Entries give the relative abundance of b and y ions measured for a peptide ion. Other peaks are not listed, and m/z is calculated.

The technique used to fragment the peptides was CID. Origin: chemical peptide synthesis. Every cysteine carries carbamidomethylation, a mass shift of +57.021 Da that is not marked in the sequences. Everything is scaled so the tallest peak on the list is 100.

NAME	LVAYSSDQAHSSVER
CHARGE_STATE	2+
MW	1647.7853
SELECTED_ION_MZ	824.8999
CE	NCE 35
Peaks
mz:718.8237 int:100 = y13^2+
mz:1202.5397 int:59 = y11
mz:714.3529 int:52 = y6
mz:577.2940 int:46 = y5
mz:913.4486 int:44 = y8
mz:1115.5076 int:38 = y10
mz:683.3051 int:34 = y12^2+
mz:1072.5059 int:33 = b10
mz:785.3900 int:27 = y7
mz:1028.4756 int:22 = y9
mz:490.2620 int:16 = y4
mz:601.7734 int:16 = y11^2+
mz:736.3512 int:15 = b7
mz:1474.6809 int:15 = b14
mz:1436.6400 int:14 = y13
mz:1159.5378 int:13 = b11
mz:768.3578 int:11 = y14^2+
mz:935.4469 int:11 = b9
mz:1365.6029 int:10 = y12
mz:1345.6383 int:8 = b13
mz:284.1969 int:6 = b3
mz:403.2299 int:6 = y3
mz:864.4098 int:5 = b8
mz:1246.5698 int:5 = b12
mz:304.1616 int:4 = y2
mz:534.2922 int:4 = b5
mz:558.2574 int:4 = y10^2+
mz:447.2602 int:3 = b4
mz:737.8441 int:2 = b14^2+
mz:393.1987 int:1 = y7^2+
mz:514.7414 int:1 = y9^2+
mz:580.2725 int:1 = b11^2+
mz:621.3243 int:1 = b6

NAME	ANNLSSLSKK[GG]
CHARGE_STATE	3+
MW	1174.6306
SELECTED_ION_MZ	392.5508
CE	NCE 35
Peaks
mz:495.7826 int:100 = y8^2+
mz:382.2191 int:87 = y6^2+
mz:476.2827 int:65 = y3
mz:186.0873 int:42 = b2
mz:438.7611 int:34 = y7^2+
mz:552.8040 int:28 = y9^2+
mz:763.4308 int:24 = y6
mz:295.1870 int:22 = y4^2+
mz:589.3668 int:21 = y4
mz:413.2143 int:19 = b4
mz:261.1557 int:18 = y1
mz:676.3988 int:17 = y5
mz:300.1302 int:15 = b3
mz:338.7030 int:15 = y5^2+
mz:587.2784 int:11 = b6
mz:238.6450 int:10 = y3^2+
mz:500.2463 int:9 = b5
mz:458.2484 int:4 = b9^2+
mz:195.1290 int:2 = y2^2+
mz:700.3624 int:1 = b7

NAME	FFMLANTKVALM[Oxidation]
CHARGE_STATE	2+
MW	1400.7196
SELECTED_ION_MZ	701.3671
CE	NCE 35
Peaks
mz:627.8329 int:100 = y11^2+
mz:678.3855 int:100 = y6
mz:863.4655 int:56 = y8
mz:1236.6809 int:54 = b11
mz:618.8441 int:49 = b11^2+
mz:792.4284 int:49 = y7
mz:610.3058 int:46 = b5
mz:426.1846 int:39 = b3
mz:1123.5969 int:39 = b10
mz:554.2986 int:37 = y10^2+
mz:976.5496 int:34 = y9
mz:279.1373 int:27 = y2
mz:562.3021 int:27 = b10^2+
mz:577.3378 int:27 = y5
mz:539.2687 int:24 = b4
mz:1052.5597 int:24 = b9
mz:295.1441 int:17 = b2
mz:1107.5901 int:17 = y10
mz:350.1744 int:15 = y3
mz:449.2428 int:12 = y4
mz:724.3487 int:12 = b6
mz:953.4913 int:12 = b8
mz:432.2364 int:10 = y8^2+
mz:526.7835 int:10 = b9^2+
mz:488.7784 int:7 = y9^2+
mz:825.3964 int:7 = b7
mz:1254.6584 int:5 = y11
mz:477.2493 int:2 = b8^2+

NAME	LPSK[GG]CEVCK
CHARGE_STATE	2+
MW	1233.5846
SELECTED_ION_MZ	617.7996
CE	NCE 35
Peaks
mz:561.2575 int:100 = y8^2+
mz:1024.4551 int:14 = y7
mz:512.7311 int:13 = y7^2+
mz:695.2851 int:11 = y5
mz:928.4557 int:11 = b7
mz:307.1435 int:10 = y2
mz:406.2119 int:8 = y3
mz:1088.4863 int:8 = b8
mz:540.3140 int:6 = b4
mz:469.2151 int:5 = y6^2+
mz:535.2545 int:5 = y4
mz:829.3873 int:5 = b6
mz:700.3447 int:4 = b5
mz:544.7468 int:3 = b8^2+
mz:937.4230 int:3 = y6
mz:1121.5078 int:2 = y8
mz:211.1441 int:1 = b2
mz:415.1973 int:1 = b6^2+

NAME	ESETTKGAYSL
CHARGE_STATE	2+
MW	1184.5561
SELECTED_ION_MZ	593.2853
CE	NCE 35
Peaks
mz:219.1339 int:100 = y2
mz:510.2558 int:97 = y5
mz:967.4367 int:69 = b9
mz:382.1973 int:59 = y3
mz:527.7380 int:56 = b10^2+
mz:739.3985 int:53 = y7
mz:840.4462 int:47 = y8
mz:638.3508 int:44 = y6
mz:804.3734 int:38 = b8
mz:969.4888 int:22 = y9
mz:1054.4688 int:17 = b10
mz:548.2198 int:14 = b5
mz:346.1245 int:8 = b3
mz:420.7267 int:8 = y8^2+
mz:447.1722 int:8 = b4
mz:485.2480 int:8 = y9^2+
mz:676.3148 int:8 = b6
mz:217.0819 int:6 = b2
mz:484.2220 int:5 = b9^2+
mz:528.7640 int:5 = y10^2+
mz:453.2344 int:3 = y4
mz:733.3363 int:3 = b7

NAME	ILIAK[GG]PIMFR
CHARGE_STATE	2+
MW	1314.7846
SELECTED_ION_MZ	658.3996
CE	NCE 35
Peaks
mz:545.3155 int:100 = y8^2+
mz:601.8575 int:44 = y9^2+
mz:663.3647 int:35 = y5
mz:976.5397 int:34 = y7
mz:488.7735 int:21 = y7^2+
mz:905.5026 int:20 = y6
mz:453.2278 int:16 = y3
mz:1089.6238 int:14 = y8
mz:227.1754 int:13 = b2
mz:340.2595 int:9 = b3
mz:411.2966 int:7 = b4
mz:322.1874 int:6 = y2
mz:1141.6802 int:6 = b9
mz:566.3119 int:5 = y4
mz:571.3438 int:4 = b9^2+
mz:863.5713 int:4 = b7
mz:994.6118 int:4 = b8
mz:432.2893 int:3 = b7^2+
mz:497.8095 int:3 = b8^2+
mz:750.4872 int:3 = b6
mz:653.4344 int:2 = b5
mz:332.1860 int:1 = y5^2+
mz:375.7473 int:1 = b6^2+

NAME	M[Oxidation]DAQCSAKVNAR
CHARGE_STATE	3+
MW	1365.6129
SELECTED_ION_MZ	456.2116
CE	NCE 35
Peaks
mz:552.7826 int:100 = y10^2+
mz:610.2960 int:76 = y11^2+
mz:517.2640 int:74 = y9^2+
mz:373.2194 int:41 = y7^2+
mz:263.0696 int:21 = b2
mz:587.3624 int:19 = y5
mz:334.1067 int:15 = b3
mz:329.7034 int:11 = y6^2+
mz:658.3995 int:10 = y6
mz:294.1848 int:7 = y5^2+
mz:780.2651 int:6 = b7
mz:246.1561 int:5 = y2
mz:360.1990 int:5 = y3
mz:561.2393 int:5 = b10^2+
mz:596.7579 int:4 = b11^2+
mz:180.6031 int:3 = y3^2+
mz:622.1960 int:3 = b5
mz:745.4315 int:3 = y7
mz:175.1190 int:2 = y1
mz:462.1653 int:2 = b4
mz:709.2280 int:2 = b6
mz:905.4622 int:1 = y8

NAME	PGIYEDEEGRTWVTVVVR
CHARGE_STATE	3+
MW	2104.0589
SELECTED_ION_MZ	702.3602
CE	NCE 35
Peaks
mz:919.4576 int:100 = y15^2+
mz:1004.5104 int:45 = y17^2+
mz:837.9259 int:40 = y14^2+
mz:975.9996 int:35 = y16^2+
mz:773.4046 int:31 = y13^2+
mz:586.8486 int:27 = y10^2+
mz:715.8912 int:24 = y12^2+
mz:651.3699 int:16 = y11^2+
mz:573.3719 int:15 = y5
mz:675.2985 int:13 = b6
mz:672.4403 int:12 = y6
mz:766.8544 int:8 = b13^2+
mz:717.3203 int:6 = b12^2+
mz:804.3410 int:6 = b7
mz:933.3836 int:6 = b8
mz:268.1656 int:5 = b3
mz:624.2806 int:5 = b11^2+
mz:858.5196 int:5 = y7
mz:959.5673 int:5 = y8
mz:560.2715 int:4 = b5
mz:817.3783 int:4 = b14^2+
mz:558.3378 int:3 = y9^2+
mz:916.4467 int:3 = b16^2+
mz:373.2558 int:2 = y3
mz:429.7634 int:2 = y7^2+
mz:431.2289 int:2 = b4
mz:472.3242 int:2 = y4
mz:866.9125 int:2 = b15^2+
mz:965.9809 int:2 = b17^2+
mz:1247.5538 int:1 = b11

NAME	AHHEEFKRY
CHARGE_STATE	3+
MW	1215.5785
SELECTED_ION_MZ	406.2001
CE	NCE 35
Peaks
mz:504.7485 int:100 = y7^2+
mz:307.1765 int:29 = y4^2+
mz:209.1033 int:20 = b2
mz:346.1622 int:11 = b3
mz:604.2474 int:9 = b5
mz:182.0812 int:4 = y1
mz:371.6978 int:4 = y5^2+
mz:436.2191 int:4 = y6^2+
mz:518.2596 int:4 = b8^2+
mz:573.2780 int:4 = y8^2+
mz:466.2773 int:2 = y3
mz:475.2048 int:2 = b4

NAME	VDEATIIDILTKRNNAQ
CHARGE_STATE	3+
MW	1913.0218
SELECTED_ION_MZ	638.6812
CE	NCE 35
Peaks
mz:850.4705 int:100 = y15^2+
mz:750.4307 int:64 = y13^2+
mz:785.9492 int:41 = y14^2+
mz:907.9839 int:38 = y16^2+
mz:699.9068 int:32 = y12^2+
mz:215.1026 int:8 = b2
mz:529.3093 int:8 = y9^2+
mz:831.4431 int:7 = y7
mz:415.1823 int:5 = b4
mz:586.8228 int:5 = y10^2+
mz:602.3005 int:4 = y5
mz:643.3647 int:4 = y11^2+
mz:344.1452 int:3 = b3
mz:416.2252 int:3 = y7^2+
mz:742.3981 int:3 = b7
mz:472.7672 int:2 = y8^2+
mz:516.2300 int:2 = b5
mz:629.3141 int:2 = b6
mz:730.3954 int:2 = y6

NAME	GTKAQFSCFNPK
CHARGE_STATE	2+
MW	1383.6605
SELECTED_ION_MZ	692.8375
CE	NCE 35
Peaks
mz:1098.5037 int:100 = y9
mz:899.4080 int:96 = y7
mz:1027.4666 int:87 = y8
mz:613.8030 int:64 = y10^2+
mz:752.3396 int:63 = y6
mz:1141.5095 int:44 = b10
mz:358.2085 int:34 = y3
mz:665.3076 int:27 = y5
mz:633.3355 int:23 = b6
mz:486.2671 int:22 = b5
mz:244.1656 int:21 = y2
mz:505.2769 int:12 = y4
mz:664.3268 int:7 = y11^2+
mz:287.1714 int:6 = b3
mz:720.3675 int:5 = b7
mz:880.3982 int:4 = b8
mz:1226.5986 int:4 = y10
mz:440.7027 int:2 = b8^2+
mz:450.2076 int:2 = y7^2+
mz:514.2369 int:2 = y8^2+
mz:571.2584 int:2 = b10^2+
mz:1238.5623 int:2 = b11

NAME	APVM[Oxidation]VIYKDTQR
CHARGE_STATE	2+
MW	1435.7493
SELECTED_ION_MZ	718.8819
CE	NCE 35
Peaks
mz:810.4105 int:100 = y6
mz:923.4945 int:95 = y7
mz:404.2252 int:80 = y3
mz:683.3634 int:58 = y11^2+
mz:519.2521 int:51 = y4
mz:1033.5387 int:46 = b9
mz:1022.5629 int:45 = y8
mz:585.3028 int:42 = y9^2+
mz:647.3471 int:42 = y5
mz:634.8370 int:30 = y10^2+
mz:627.3535 int:28 = b6
mz:514.2694 int:23 = b5
mz:415.2010 int:18 = b4
mz:1169.5983 int:14 = y9
mz:405.7089 int:13 = y6^2+
mz:790.4167 int:13 = b7
mz:1268.6667 int:10 = y10
mz:918.5117 int:8 = b8
mz:1262.6449 int:7 = b11
mz:268.1656 int:6 = b3
mz:303.1775 int:5 = y2
mz:459.7595 int:4 = b8^2+
mz:462.2509 int:4 = y7^2+
mz:511.7851 int:4 = y8^2+
mz:517.2729 int:2 = b9^2+
mz:631.8261 int:2 = b11^2+
mz:1134.5863 int:2 = b10

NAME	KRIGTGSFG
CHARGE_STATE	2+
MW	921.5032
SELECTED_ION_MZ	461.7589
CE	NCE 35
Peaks
mz:424.2429 int:100 = b8^2+
mz:223.1077 int:43 = y2
mz:700.4100 int:31 = b7
mz:455.3089 int:21 = b4
mz:397.7114 int:18 = y8^2+
mz:613.3780 int:18 = b6
mz:638.3144 int:18 = y7
mz:794.4155 int:18 = y8
mz:285.2033 int:17 = b2
mz:350.7086 int:16 = b7^2+
mz:398.2874 int:13 = b3
mz:556.3566 int:5 = b5
mz:310.1397 int:4 = y3
mz:525.2303 int:4 = y6
mz:307.1927 int:3 = b6^2+
mz:367.1612 int:3 = y4
mz:228.1581 int:1 = b4^2+